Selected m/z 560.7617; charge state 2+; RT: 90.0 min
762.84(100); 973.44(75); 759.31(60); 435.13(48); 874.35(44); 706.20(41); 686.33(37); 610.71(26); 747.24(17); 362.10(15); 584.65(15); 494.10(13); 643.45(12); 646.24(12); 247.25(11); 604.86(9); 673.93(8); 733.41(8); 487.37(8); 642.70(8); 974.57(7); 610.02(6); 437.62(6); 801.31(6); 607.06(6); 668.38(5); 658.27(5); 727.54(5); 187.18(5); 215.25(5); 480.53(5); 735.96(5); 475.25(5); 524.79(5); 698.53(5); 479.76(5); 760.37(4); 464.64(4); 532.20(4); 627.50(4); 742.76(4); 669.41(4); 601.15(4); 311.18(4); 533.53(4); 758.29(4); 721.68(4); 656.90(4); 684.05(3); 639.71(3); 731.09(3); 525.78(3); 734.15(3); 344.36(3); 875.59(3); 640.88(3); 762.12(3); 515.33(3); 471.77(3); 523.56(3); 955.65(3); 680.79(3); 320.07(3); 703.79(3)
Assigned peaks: 247.25 (y2); 362.10 (y3); 475.25 (y4); 686.33 (y6); 801.31 (y7); 320.07 (b3); 435.13 (b4); 532.20 (b5); 646.24 (b6); 759.31 (b7); 874.35 (b8); 973.44 (b9); 668.38 (y6-H2O); 760.37 (b7 M+1); 974.57 (b9 M+1)
Leading candidate: YGVDPNLDVE
Confidence in the match: very strong
Elemental formula: C49H73N11O19
Calculated mass: 1119.5084 Da
Mass error: +0.4 ppm
Share of listed intensity explained: 45%
Cleavages seen: 7 of 9
Organism: Schizosaccharomyces pombe
Order not fixed by the main ion series: Y1-V3

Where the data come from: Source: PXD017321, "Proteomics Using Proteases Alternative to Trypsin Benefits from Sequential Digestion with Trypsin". Sample: Schizosaccharomyces pombe OY26. Sample details: strain: oy26; material: whole cell lysate; extract: in-gel digest with GluC. The proteins were cleaved with Glu-C. Instrument: LTQ Orbitrap Elite (fragmentation by CID). Fragment tolerance: 0.5 m/z.